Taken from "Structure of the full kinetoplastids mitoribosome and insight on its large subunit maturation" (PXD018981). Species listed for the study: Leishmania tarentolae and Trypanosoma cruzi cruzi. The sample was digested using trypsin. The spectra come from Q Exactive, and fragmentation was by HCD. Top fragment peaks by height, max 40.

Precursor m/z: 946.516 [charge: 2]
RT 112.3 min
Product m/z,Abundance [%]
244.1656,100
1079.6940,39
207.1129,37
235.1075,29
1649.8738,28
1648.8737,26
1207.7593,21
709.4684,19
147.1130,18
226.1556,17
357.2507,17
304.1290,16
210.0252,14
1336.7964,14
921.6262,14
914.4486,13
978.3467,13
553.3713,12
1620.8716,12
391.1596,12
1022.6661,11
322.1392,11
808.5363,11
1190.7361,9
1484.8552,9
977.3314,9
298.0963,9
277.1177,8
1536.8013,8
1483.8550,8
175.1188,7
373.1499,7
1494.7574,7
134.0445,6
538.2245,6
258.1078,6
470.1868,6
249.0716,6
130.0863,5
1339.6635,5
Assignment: SFSSFEQGTLVRPVLPK - very high
Chemical formula: C87H138N22O25
Share of listed intensity explained: 83%
Bond coverage: 14 of 16
Species: Leishmania tarentolae
Precursor neutral mass: 1891.017 Da
Order taken from the database: S1-F2, P13-V14
Explained peaks:
- y2, 244.1656
- y10, 1079.6940
- a2, 207.1129
- b2, 235.1075
- b15 M+1, 1649.8738
- b15, 1648.8737
- y11, 1207.7593
- y6, 709.4684
- y1, 147.1130
- y2-H2O, 226.1556
- y3, 357.2507
- b3-H2O, 304.1290
- y12, 1336.7964
- y8, 921.6262
- y5, 553.3713
- a15, 1620.8716
- b4-H2O, 391.1596
- y9, 1022.6661
- b3, 322.1392
- y7, 808.5363
- y11-NH3, 1190.7361
- y13 M+1, 1484.8552
- int. FE, 277.1177
- y13, 1483.8550
- b5-H2O, 538.2245
- int. EQ, 258.1078
- y1-NH3, 130.0863
- b12, 1339.6635